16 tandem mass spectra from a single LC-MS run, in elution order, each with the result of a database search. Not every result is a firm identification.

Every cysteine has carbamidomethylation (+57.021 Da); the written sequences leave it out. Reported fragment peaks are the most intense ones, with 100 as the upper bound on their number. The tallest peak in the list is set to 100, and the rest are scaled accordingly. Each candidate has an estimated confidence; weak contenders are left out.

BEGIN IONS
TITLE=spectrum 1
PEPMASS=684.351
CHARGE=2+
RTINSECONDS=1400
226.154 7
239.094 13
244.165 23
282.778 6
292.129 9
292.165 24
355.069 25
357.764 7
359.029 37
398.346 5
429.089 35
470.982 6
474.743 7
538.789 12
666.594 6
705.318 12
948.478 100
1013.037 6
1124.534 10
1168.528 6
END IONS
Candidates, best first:
#1 GAYKPYNTTQPK (prob. 90%)
Labelled peaks:
y2-H2O: 226.154
y2: 244.165
b3: 292.129
internal-YK: 292.165
y8++: 474.743
y9++: 538.789
internal-PYNTTQ: 705.318
y8: 948.478
b10: 1124.534

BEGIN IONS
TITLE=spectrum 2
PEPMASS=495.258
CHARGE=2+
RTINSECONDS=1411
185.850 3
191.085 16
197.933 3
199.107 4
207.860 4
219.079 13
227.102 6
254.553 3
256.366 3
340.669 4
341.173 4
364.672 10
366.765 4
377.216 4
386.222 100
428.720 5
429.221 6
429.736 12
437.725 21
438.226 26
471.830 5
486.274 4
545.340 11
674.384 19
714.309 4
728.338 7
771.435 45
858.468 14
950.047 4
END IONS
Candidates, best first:
#1 MSPEELKR (prob. 99%)
Labelled peaks:
a2: 191.085
internal-PE-CO: 199.107
b2: 219.079
internal-PE: 227.102
y6-H2O++: 377.216
y6++: 386.222
y7++: 429.736
y4: 545.340
y5: 674.384
y6: 771.435
y7: 858.468

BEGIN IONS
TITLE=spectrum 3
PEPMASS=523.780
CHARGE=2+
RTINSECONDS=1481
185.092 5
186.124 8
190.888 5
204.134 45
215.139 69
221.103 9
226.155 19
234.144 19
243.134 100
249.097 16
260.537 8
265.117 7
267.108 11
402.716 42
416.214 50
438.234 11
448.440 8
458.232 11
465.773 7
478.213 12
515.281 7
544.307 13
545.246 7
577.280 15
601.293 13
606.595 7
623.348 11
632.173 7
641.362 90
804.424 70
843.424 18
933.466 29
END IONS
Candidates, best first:
#1 IEYPKPDGK (prob. 99%)
Labelled peaks:
y2-H2O: 186.124
y2: 204.134
a2: 215.139
internal-PK: 226.155
b2: 243.134
y7++: 402.716
y4: 416.214
internal-PKPD: 438.234
y8-H2O++: 458.232
y5: 544.307
y6-H2O: 623.348
y6: 641.362
y7: 804.424
b7: 843.424
y8: 933.466

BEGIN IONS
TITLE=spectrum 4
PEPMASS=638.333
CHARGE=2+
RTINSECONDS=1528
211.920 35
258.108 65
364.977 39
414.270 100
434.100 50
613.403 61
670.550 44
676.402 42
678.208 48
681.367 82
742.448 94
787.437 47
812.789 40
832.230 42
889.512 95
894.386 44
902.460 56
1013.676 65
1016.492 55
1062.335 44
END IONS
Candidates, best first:
#1 ADAEFEAKPAVK (prob. 90%)
Labelled peaks:
b3: 258.108
y4: 414.270
y6: 613.403
y7: 742.448
y8: 889.512

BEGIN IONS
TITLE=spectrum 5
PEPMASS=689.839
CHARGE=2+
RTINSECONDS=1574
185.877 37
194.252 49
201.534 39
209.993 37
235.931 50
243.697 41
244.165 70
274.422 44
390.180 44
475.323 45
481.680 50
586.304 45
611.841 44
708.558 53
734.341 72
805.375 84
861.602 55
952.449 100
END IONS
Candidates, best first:
#1 LAGGQFAGNESTAR (prob. 60%)
Labelled peaks:
internal-GGQF: 390.180
y7: 734.341
y8: 805.375
y9: 952.449

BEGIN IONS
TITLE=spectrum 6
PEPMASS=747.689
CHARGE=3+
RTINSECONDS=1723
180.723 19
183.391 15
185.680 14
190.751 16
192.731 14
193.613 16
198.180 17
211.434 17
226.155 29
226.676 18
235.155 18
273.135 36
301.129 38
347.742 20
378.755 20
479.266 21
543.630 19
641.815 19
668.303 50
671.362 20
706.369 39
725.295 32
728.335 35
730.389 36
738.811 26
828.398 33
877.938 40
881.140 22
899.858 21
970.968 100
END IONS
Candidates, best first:
#1 NWGEVEDTHDVEKEELRR (prob. 60%)
Labelled peaks:
a2: 273.135
b2: 301.129
y11++: 706.369
y13++: 828.398
y14++: 877.938
y16++: 970.968

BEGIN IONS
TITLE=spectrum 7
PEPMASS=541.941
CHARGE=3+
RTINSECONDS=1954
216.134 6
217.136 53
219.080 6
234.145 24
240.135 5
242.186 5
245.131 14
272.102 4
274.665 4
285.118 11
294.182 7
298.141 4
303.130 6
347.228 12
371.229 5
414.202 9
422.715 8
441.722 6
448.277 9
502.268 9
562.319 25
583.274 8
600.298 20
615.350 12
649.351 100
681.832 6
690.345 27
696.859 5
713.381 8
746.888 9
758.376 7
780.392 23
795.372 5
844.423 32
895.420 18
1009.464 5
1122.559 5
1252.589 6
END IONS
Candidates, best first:
#1 MIKEINDMSNTLSK (prob. 99%)
Labelled peaks:
y2-H2O: 216.134
a2: 217.136
internal-MS: 219.080
y2: 234.145
internal-IK: 242.186
b2: 245.131
internal-SNT-H2O: 285.118
internal-SNT: 303.130
y3: 347.228
internal-IKE: 371.229
b7-NH3++: 414.202
b7++: 422.715
y4: 448.277
b4: 502.268
y5: 562.319
b5: 615.350
y6: 649.351
y12-NH3++: 681.832
y12++: 690.345
y13++: 746.888
y7: 780.392
b7: 844.423
y8: 895.420
y9: 1009.464

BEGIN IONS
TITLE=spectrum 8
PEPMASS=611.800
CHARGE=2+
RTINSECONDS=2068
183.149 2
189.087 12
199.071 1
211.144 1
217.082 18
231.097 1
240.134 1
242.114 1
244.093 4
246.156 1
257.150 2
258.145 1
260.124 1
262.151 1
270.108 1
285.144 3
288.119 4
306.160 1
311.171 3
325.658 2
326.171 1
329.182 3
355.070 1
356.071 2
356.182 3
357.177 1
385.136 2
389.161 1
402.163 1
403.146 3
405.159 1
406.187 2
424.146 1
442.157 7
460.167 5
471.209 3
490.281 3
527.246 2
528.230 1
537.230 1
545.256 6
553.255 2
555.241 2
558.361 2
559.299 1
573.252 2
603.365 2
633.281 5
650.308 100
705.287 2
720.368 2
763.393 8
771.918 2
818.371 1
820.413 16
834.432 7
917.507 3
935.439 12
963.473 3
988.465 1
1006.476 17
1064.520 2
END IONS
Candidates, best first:
#1 SATEACIAIMR (prob. 90%)
Labelled peaks:
b3-H2O: 242.114
b3: 260.124
y2: 306.160
y4: 490.281
y5: 603.365
y6: 763.393
y7: 834.432
y8: 963.473
y9: 1064.520
Another precursor seems to contribute: SEADGIPFCAR [z=2] - b2 217.082, y2 246.156, b3 288.119, b4 403.146, y3 406.187, b5 460.167, y4 553.255, b6 573.252, y5 650.308, y7 820.413, y8 935.439, y9 1006.476

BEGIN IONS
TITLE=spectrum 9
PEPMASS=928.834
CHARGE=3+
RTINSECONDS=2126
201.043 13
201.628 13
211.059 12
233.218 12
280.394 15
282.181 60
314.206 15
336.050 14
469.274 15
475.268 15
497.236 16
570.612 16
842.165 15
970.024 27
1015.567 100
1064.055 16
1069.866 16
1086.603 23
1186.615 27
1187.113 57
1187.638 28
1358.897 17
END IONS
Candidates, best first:
#1 VSLLSSATSPAEAQAALTAPPSHKPQPK (prob. 90%)
Labelled peaks:
b3-H2O: 282.181
internal-SLL: 314.206
y4: 469.274
internal-PAEAQ: 497.236
y19++: 970.024
y9: 1015.567
y21++: 1064.055
y10: 1086.603
y24++: 1186.615
y24++ isotope: 1187.113
y11: 1187.638

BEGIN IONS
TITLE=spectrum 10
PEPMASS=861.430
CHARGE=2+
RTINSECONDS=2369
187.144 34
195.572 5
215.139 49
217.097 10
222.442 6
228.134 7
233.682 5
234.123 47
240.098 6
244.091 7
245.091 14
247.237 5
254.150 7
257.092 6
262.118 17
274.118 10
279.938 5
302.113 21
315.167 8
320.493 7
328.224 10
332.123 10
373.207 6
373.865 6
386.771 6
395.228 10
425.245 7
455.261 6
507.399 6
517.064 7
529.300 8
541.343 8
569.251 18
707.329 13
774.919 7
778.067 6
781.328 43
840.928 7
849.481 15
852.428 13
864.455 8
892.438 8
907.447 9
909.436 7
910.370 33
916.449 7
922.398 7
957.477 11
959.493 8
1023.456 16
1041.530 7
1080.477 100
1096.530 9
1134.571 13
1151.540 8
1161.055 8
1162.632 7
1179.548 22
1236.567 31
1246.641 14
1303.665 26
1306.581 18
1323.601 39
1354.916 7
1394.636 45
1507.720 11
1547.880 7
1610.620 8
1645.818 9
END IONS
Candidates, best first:
#1 TLIASGVGIEPDCYAR (prob. 99%)
Labelled peaks:
a2: 187.144
b2: 215.139
internal-ASGV: 315.167
b3: 328.224
y4: 569.251
y6: 781.328
precursor-H2O++: 852.428
y7: 910.370
y8: 1023.456
y9: 1080.477
y10: 1179.548
y11: 1236.567
y12-NH3: 1306.581
y12: 1323.601
y13: 1394.636
y14: 1507.720
Another precursor seems to contribute: NFEGGSSAWDQVGPGIDRTPDTFK [z=3] - b2 262.118, y3 395.228, y7 864.455, y11 1246.641, y12 1303.665, y15 1645.818

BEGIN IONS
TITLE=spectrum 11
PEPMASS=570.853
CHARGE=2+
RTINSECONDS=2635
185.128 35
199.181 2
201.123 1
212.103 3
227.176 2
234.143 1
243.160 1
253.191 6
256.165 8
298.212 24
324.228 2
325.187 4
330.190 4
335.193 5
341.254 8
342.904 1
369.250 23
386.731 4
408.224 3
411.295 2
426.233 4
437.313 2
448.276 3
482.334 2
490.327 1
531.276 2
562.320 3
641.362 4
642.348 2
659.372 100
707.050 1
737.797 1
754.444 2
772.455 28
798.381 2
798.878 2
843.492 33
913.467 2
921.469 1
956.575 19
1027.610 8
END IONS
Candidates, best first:
#1 LALAIPNLTSK (prob. 99%)
Labelled peaks:
b2: 185.128
internal-PN: 212.103
y2: 234.143
internal-ALA: 256.165
b3: 298.212
internal-IPN: 325.187
y6++: 330.190
y3: 335.193
a4: 341.254
b4: 369.250
y7++: 386.731
internal-PNLT: 426.233
y4: 448.276
b5: 482.334
y5: 562.320
y6-H2O: 641.362
y6-NH3: 642.348
y6: 659.372
y7-H2O: 754.444
y7: 772.455
y8: 843.492
y9: 956.575
y10: 1027.610

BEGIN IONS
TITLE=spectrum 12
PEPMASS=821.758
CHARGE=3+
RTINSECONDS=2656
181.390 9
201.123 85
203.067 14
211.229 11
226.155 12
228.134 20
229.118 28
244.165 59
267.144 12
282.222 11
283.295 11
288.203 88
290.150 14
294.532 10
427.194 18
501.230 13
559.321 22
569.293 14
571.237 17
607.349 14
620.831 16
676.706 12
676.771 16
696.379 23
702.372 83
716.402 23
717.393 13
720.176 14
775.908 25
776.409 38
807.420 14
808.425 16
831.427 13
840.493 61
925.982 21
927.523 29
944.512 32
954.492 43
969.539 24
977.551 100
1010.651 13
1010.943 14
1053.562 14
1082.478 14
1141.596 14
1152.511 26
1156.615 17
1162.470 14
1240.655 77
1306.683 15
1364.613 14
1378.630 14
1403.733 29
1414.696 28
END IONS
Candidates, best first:
#1 LGSENLALDFPGGSQPLAHGVDIR (prob. 90%)
Labelled peaks:
y2: 288.203
internal-PGGSQ: 427.194
b5: 501.230
y5: 559.321
y6: 696.379
y14++: 702.372
y15++: 775.908
y15++ isotope: 776.409
y9: 977.551
y13: 1306.683
y14: 1403.733

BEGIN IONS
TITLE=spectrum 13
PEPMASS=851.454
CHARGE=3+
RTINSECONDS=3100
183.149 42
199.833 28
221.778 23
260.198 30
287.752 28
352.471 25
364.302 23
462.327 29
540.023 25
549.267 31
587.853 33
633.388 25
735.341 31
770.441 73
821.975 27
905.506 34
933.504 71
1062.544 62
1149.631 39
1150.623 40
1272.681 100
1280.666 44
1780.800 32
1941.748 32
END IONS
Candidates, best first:
#1 KSLSQFLTPFMPLEYPLQTSPK (prob. 90%)
Labelled peaks:
y7: 770.441
b8: 905.506
y8: 933.504
y9: 1062.544
b10: 1149.631
y11: 1272.681
b11: 1280.666

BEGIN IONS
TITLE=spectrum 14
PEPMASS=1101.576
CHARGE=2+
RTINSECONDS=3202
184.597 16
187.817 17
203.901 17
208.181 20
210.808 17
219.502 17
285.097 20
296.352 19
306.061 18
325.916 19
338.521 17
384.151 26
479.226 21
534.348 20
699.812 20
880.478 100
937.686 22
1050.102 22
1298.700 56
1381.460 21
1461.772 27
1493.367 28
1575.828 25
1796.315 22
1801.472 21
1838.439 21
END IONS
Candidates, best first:
#1 QGNTLLNYGTLFPSFTSLTK (prob. 60%)
Labelled peaks:
b4-NH3: 384.151
internal-FPSF: 479.226
y8: 880.478
y12: 1298.700
y13: 1461.772
y14: 1575.828

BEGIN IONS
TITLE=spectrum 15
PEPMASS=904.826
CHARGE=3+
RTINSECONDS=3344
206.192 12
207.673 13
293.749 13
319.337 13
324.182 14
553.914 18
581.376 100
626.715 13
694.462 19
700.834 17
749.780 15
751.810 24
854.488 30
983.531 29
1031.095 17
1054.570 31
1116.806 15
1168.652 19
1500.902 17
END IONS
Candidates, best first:
#1 LLATLSTPSEAVQYAIAECLPPLVR (prob. 60%)
Labelled peaks:
y5: 581.376
y6: 694.462
y7: 854.488
y8: 983.531
y9: 1054.570

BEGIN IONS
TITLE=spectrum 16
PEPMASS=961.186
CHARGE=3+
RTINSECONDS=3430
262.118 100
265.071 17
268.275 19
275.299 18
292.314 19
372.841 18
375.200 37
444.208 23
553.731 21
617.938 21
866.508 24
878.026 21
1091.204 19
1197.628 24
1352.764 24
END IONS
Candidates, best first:
#1 FNLLSAGEVAGSALAQTGSQLIHAGELVK (prob. 60%)
Labelled peaks:
b2: 262.118
b3: 375.200
y8: 866.508
b25++: 1197.628
y13: 1352.764

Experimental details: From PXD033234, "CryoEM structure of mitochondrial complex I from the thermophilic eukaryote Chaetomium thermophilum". Sample origin: Thermochaetoides thermophila. Enzyme used for proteolysis: trypsin. Instrument and fragmentation method: Orbitrap Fusion Lumos, HCD.